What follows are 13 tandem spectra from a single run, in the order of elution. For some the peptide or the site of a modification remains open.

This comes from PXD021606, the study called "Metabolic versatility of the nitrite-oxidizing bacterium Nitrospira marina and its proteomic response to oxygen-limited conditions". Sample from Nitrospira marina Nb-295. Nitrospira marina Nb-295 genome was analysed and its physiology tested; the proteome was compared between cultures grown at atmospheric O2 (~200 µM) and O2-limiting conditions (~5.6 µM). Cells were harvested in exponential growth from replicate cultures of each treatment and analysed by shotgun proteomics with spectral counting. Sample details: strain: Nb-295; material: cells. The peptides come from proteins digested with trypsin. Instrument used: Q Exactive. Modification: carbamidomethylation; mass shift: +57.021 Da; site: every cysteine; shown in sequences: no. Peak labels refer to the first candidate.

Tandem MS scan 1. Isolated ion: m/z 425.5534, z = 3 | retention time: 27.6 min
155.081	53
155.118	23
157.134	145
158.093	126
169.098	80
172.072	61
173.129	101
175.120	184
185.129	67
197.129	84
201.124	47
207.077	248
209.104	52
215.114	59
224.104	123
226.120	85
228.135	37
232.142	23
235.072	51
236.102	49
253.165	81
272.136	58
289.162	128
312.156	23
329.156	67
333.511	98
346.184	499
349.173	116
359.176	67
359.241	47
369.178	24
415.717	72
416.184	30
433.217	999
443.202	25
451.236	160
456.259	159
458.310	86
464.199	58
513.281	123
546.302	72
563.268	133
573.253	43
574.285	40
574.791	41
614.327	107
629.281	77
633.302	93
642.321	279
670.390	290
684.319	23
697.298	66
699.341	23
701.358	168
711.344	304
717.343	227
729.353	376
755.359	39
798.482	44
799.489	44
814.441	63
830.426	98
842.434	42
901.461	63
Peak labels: -
Best candidate: no peptide assigned

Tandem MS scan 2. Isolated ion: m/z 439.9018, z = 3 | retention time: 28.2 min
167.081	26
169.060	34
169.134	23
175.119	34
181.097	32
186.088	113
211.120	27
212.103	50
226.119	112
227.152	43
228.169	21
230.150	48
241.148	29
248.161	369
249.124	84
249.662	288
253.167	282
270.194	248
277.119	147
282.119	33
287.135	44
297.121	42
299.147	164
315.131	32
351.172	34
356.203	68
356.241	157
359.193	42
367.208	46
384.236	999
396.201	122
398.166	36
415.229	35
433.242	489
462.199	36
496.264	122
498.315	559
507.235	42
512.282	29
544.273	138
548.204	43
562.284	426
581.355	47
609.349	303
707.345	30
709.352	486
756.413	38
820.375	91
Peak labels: y2 +TK (248.161) | y4 +GQ (433.242) | y5 +E (562.284) | y6 +F (709.352) | b2 +VR[+14.0157] (270.194) | b3 +N (384.236) | b4++ +P (241.148) | b5 +Q (609.349) | b6 +F (756.413) | y2-H2O (230.150) | y3-NH3 (359.193) | y4-H2O (415.229) | y5-H2O (544.273) | b2-NH3 (253.167) | b3-NH3 (367.208) | a3 (356.241) | a5 (581.355) | internal GQ (186.088) | internal NP (212.103) | internal PQ (226.119) | internal FE-CO (249.124) | internal FE (277.119) | internal GQT (287.135) | internal EGQ-H2O (297.121) | internal EGQ (315.131) | internal QFEG (462.199)
Best candidate: VR[+14.0157]NPQFEGQTK
Confidence: high
Could also be: n/a
PTMs: methylation on R2
Share of listed intensity explained: 72%
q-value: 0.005

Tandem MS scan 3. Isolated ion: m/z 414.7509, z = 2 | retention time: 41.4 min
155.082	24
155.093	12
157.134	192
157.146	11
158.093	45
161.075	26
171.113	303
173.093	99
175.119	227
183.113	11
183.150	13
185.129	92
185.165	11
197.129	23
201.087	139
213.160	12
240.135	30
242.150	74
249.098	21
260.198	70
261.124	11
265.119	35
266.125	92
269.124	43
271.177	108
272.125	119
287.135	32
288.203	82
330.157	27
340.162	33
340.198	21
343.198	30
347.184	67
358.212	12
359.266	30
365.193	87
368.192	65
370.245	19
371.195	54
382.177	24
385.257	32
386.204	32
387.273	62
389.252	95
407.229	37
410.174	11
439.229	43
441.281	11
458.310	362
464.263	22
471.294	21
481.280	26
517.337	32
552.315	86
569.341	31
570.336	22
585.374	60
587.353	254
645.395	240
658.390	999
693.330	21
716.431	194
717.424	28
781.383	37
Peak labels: -
Best candidate: no peptide assigned

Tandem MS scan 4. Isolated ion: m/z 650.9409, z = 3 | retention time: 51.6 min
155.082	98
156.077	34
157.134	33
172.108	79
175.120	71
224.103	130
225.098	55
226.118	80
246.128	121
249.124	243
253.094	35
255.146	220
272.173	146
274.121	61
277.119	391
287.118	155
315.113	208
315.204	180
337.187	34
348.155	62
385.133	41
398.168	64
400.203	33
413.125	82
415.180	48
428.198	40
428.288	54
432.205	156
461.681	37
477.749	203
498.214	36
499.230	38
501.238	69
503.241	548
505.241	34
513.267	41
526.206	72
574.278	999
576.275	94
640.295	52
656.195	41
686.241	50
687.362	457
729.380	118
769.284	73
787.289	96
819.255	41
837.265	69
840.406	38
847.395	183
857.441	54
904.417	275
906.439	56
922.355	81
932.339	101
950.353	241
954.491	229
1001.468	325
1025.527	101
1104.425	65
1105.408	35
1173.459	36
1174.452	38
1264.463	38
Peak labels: y1 +R (175.120) | y2 +P (272.173) | y3 +C (432.205) | y4 +A (503.241) | y5 +A (574.278) | y6 +L (687.362) | y7 +C (847.395) | y8 +G (904.417) | y9 +P (1001.468) | y9++ (501.238) | b2 +IC (274.121) | b4 +N[+0.9840]H (526.206) | b5 +C (686.241) | b6 +T (787.289) | b7 +Y (950.353) | b9 +PG (1104.425) | b10 +C (1264.463) | y2-NH3 (255.146) | y3-NH3 (415.180) | b6-H2O (769.284) | b7-H2O (932.339) | a2 (246.128) | a4 (498.214) | a7 (922.355) | internal PG (155.082) | internal N[+0.9840]H-CO (225.098) | internal N[+0.9840]H (253.094) | internal PGC (315.113) | internal CN[+0.9840]H (413.125) | internal PGCL (428.198)
Best candidate: ICN[+0.9840]HCTYPGCLAACPR
Confidence: high
Could also be: n/a
PTMs: deamidation on N3
Share of listed intensity explained: 63%
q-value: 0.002

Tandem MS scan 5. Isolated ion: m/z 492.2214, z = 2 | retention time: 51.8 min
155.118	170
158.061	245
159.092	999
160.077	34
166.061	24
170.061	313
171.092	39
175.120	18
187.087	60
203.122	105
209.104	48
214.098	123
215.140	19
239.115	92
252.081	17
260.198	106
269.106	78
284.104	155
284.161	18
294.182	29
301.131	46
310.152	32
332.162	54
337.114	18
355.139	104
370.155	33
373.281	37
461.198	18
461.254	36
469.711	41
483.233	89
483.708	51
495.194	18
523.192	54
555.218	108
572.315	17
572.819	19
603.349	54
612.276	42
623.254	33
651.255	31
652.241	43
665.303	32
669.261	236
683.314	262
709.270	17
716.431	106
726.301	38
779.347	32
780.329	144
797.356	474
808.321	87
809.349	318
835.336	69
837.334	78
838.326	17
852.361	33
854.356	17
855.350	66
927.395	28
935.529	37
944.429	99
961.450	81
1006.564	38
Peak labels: y3 +WQK (461.254) | y4 +E[+21.9819] (612.276) | y5 +A (683.314) | y6 +N (797.356) | b2 +WN (301.131) | b4 +AE[+21.9819] (523.192) | b5 +W (709.270) | b6 +Q (837.334) | y5-H2O (665.303) | y6-H2O (779.347) | y6-NH3 (780.329) | b2-NH3 (284.104) | b3-NH3 (355.139) | a4 (495.194) | precursor-NH3++ (483.708) | internal NAE[+21.9819] (337.114) | imm W (159.092)
Best candidate: WNAEWQK and a sodium ion in place of a proton (+21.982 Da), position not fixed by the fragments
Confidence: high
Could also be: n/a

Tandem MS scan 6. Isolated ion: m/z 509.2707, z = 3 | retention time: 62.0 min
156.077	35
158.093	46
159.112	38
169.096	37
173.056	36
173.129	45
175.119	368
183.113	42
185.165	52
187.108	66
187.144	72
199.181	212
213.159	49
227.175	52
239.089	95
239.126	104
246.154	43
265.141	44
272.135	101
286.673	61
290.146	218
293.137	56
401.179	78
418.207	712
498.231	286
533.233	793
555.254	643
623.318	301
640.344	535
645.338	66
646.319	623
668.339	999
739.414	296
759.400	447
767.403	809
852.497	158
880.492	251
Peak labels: y1 +R (175.119) | y2 +N[+0.9840] (290.146) | y3 +Q (418.207) | y4 +D (533.233) | y5 +I (646.319) | y6 +L (759.400) | b4 (498.231) | b5 +G (555.254) | b6 +I (668.339) | b7 +V (767.403) | b8 +L (880.492) | y1-NH3 (158.093) | y2-H2O (272.135) | y3-NH3 (401.179) | a6 (640.344) | a7 (739.414) | a8 (852.497) | internal DG (173.056) | internal IV-CO (185.165) | internal LI-CO (199.181) | internal IV (213.159) | internal LI (227.175)
Best candidate: RPEDGIVLIDQN[+0.9840]R
Confidence: high
Could also be: n/a
PTMs: deamidation on N12
Share of listed intensity explained: 88%
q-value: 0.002

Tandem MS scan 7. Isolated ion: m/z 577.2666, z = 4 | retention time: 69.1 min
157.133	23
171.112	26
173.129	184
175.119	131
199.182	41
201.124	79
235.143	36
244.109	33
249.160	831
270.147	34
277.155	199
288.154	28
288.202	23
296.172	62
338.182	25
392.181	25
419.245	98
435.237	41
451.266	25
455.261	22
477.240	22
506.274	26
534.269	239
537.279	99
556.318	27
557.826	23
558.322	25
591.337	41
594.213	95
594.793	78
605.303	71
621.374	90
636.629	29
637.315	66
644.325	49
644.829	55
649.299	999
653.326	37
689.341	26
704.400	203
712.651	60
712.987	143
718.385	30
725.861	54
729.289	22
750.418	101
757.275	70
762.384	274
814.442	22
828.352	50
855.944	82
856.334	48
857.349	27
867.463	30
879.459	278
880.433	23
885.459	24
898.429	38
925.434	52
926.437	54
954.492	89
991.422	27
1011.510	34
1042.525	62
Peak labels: y1 +R (175.119) | y2 +Y (338.182) | y3 +P (435.237) | y4 +R (591.337) | y4++ (296.172) | y9++ (537.279) | y10++ +D (594.793) | y11++ +V (644.325) | y12++ +Y (725.861) | y18+++ (712.651) | b2 +GI (171.112) | b6 (594.213) | b7 +Y (757.275) | b8 +V (856.334) | y5-NH3 (689.341) | y7-NH3 (885.459) | a8 (828.352) | y11++ 13C (644.829) | y18+++ 13C (712.987)
Best candidate: GINDGDYVYVDGNPVDRPYR + a sodium ion in place of a proton (+21.982 Da) (site open)
Confidence: high
Could also be: n/a

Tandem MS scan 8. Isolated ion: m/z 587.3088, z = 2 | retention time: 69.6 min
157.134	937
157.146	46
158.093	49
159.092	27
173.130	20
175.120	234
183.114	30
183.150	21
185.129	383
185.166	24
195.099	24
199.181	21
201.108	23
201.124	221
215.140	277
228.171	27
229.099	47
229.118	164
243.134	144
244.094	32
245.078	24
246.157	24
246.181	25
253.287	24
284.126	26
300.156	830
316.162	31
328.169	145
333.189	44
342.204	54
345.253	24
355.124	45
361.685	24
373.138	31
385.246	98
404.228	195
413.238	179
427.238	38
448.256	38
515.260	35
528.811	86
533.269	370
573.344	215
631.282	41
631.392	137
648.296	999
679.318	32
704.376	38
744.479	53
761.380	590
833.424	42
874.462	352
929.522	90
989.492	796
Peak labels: -
Best candidate: not identified

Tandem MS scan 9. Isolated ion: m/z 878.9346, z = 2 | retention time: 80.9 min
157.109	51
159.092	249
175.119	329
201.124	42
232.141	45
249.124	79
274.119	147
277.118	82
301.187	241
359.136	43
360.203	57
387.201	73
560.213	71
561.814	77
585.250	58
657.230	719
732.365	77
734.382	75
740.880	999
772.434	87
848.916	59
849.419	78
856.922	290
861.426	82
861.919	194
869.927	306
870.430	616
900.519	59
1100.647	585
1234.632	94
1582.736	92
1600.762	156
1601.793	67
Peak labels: y1 +R (175.119) | y2 +G (232.141) | y3 +Q (360.203) | y7 (772.434) | y8 +K (900.519) | y10 +LS (1100.647) | y13++ +WGD[+21.9819] (740.880) | b2 +FE (277.118) | b5 +WGD[+21.9819] (657.230) | b14 (1582.736) | y1-H2O (157.109) | y13-NH3++ (732.365) | a2 (249.124) | precursor-H2O++ (869.927) | precursor-NH3++ (870.430) | internal LS (201.124) | imm W (159.092)
Best candidate: FEWGDLSKPTTLQGR with a sodium ion in place of a proton (+21.982 Da) (unlocalised)
Confidence: high
Could also be: n/a

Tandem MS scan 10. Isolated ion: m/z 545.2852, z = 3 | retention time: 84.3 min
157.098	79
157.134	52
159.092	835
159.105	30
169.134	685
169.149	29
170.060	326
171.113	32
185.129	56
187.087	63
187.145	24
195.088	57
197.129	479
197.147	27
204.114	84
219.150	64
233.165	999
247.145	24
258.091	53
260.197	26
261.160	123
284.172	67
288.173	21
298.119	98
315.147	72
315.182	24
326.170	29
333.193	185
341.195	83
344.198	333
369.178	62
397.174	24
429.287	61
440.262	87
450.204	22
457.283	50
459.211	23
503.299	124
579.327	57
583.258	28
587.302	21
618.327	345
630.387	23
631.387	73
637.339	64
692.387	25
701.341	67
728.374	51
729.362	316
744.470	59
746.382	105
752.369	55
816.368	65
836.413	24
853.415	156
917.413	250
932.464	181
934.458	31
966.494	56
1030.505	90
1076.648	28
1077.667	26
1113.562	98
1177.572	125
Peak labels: y2 +HK (284.172) | y3 +G (341.195) | y4 +V (440.262) | y5 +M[+15.9949] (587.302) | y6 +N (701.341) | y9 +VTE (1030.505) | y10 +F (1177.572) | b2 +FI (261.160) | b4 +PV (457.283) | y6-CH4SO (637.339) | a2 (233.165) | a4 (429.287) | internal PVF (344.198)
Best candidate: FIPVFVTENM[+15.9949]VGHK
Confidence: high
Could also be: n/a
PTMs: oxidation on M10
Share of listed intensity explained: 27%
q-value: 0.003

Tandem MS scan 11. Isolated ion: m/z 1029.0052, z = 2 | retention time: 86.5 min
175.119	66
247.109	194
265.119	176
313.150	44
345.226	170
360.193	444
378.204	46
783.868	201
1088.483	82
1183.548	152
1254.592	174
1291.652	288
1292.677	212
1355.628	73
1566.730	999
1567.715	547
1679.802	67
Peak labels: y1 +R (175.119) | y3 +AV (345.226) | y10 (1183.548) | y14 (1566.730) | y14++ (783.868) | y15 +L (1679.802) | b2 +YT (265.119) | b3 +I (378.204) | b11 (1254.592) | b12 +T (1355.628) | b2-H2O (247.109) | b3-H2O (360.193) | internal PNT (313.150)
Best candidate: YTILPNTAGCYTVED[+14.0157]AVR
Confidence: very low
Could also be: YTILPNTAGCYTVE[+14.0157]DAVR [very low]
These differ only in where the modification sits.

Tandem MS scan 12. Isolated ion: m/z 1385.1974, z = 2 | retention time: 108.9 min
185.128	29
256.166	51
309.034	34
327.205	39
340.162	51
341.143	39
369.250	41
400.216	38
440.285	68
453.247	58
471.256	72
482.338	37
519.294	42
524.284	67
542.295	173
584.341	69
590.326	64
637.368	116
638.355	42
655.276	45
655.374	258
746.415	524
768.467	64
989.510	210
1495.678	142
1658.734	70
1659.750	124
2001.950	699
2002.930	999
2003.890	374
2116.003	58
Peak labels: y5 (519.294) | y6 +A (590.326) | y8 +GV (746.415) | y10 +QN[+0.9840] (989.510) | y15 (1495.678) | y16 +Y (1658.734) | y19 +PFV (2001.950) | b2 +LA (185.128) | b6 (584.341) | b7 +A (655.374) | b8 +I (768.467) | b7-H2O (637.368) | b7-NH3 (638.355) | internal AAI (256.166) | internal AISQ (400.216) | y16 13C (1659.750)
Best candidate: LAISQAAIPFVYGNYGDQN[+0.9840]GVASGLSR
Confidence: high
Could also be: n/a
PTMs: deamidation on N19
Share of listed intensity explained: 54%

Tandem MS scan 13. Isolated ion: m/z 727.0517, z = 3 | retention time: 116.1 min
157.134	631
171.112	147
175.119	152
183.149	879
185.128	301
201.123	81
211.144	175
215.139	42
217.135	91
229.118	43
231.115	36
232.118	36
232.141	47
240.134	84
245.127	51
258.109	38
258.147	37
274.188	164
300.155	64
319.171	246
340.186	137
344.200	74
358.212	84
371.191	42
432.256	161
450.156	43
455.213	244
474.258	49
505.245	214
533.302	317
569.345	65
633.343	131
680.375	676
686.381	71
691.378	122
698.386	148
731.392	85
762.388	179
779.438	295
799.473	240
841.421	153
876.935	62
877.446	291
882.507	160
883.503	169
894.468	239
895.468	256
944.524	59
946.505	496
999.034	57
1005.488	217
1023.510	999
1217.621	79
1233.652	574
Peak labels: y1 +R (175.119) | y2 +G (232.141) | y3 +S (319.171) | y4 +I (432.256) | y5 +T (533.302) | y6 +F (680.375) | y7 +V (779.438) | y8 +D (894.468) | y9 +E (1023.510) | y11 +PI (1233.652) | b2 +AI (185.128) | b3 +D (300.155) | b6 +K[+14.0157]PF (686.381) | b7 +L (799.473) | b8 +M[+15.9949] (946.505) | y5-H2O++ (258.147) | y8-NH3 (877.446) | y9-H2O (1005.488) | b8-CH4SO (882.507) | a2 (157.134) | internal PI-CO (183.149) | internal IS (201.123) | internal PI (211.144) | internal TI (215.139) | internal PF-CO (217.135) | internal ID (229.118) | internal PF (245.127) | internal PIE (340.186) | internal PFL (358.212) | internal PIED (455.213) | internal PFLM[+15.9949] (505.245) | b8-CH4SO 13C (883.503) | y8 13C (895.468)
Best candidate: AIDK[+14.0157]PFLM[+15.9949]PIEDVFTISGR
Confidence: low
Could also be: AID[+14.0157]KPFLM[+15.9949]PIEDVFTISGR [very low]
These differ only in where the modification sits.